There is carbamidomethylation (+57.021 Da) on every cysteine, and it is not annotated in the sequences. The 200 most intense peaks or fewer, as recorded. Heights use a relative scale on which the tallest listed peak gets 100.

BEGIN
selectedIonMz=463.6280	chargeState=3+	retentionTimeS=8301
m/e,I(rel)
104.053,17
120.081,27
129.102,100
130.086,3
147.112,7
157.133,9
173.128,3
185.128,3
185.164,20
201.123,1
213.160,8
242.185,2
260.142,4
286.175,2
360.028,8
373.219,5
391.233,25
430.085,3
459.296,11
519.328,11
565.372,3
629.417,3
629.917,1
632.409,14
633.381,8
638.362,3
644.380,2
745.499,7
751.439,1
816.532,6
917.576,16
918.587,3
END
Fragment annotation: 147.112 is y1+ +K | 391.233 is y3+ +PF | 519.328 is y4+ +K | 632.409 is y5+ +I | 745.499 is y6+ +I | 816.532 is y7+ +A | 917.576 is y8+ +T | 459.296 is y8++ | 565.372 is y10++ +LV | 629.417 is y11++ +K | 260.142 is b2+ +MK | 644.380 is b6+ | 129.102 is y1-H2O+ | 130.086 is y1-NH3+ | 157.133 is internal AI-CO | 173.128 is internal VT-CO | 185.128 is internal AI | 185.164 is internal LV-CO | 201.123 is internal VT | 213.160 is internal LV | 242.185 is internal KL | 286.175 is internal TAI | 104.053 is imm M | 120.081 is imm F | 629.917 is y11++ isotope | 918.587 is y8+ isotope
Top hit: MKLVTAIIKPFK
Confidence: almost certain
Modifications: none | Calculated mass: 1387.8625 Da | Precursor mass error: -0.2 ppm | Share of listed intensity explained: 91% | Cleavages seen: 9 of 11 | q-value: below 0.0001 | From protein: Activator of NRII(GlnL/NtrB) phosphatase (glnK, Q88CE7) | Location: 1-12

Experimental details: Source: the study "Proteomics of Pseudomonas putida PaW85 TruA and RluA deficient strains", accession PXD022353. Material from Pseudomonas putida KT2440 was analysed. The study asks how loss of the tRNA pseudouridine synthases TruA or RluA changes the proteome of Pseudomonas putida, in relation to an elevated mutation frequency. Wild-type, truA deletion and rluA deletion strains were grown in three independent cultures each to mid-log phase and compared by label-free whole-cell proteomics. Experimental condition: strain: PaW85 (KT2440 isogenic); material: whole cells; genotype: rluA deletion; medium: M9 glucose + casamino acids; time: mid-log phase. Enzymatic digestion was performed using trypsin. Source instrument: LTQ Orbitrap XL.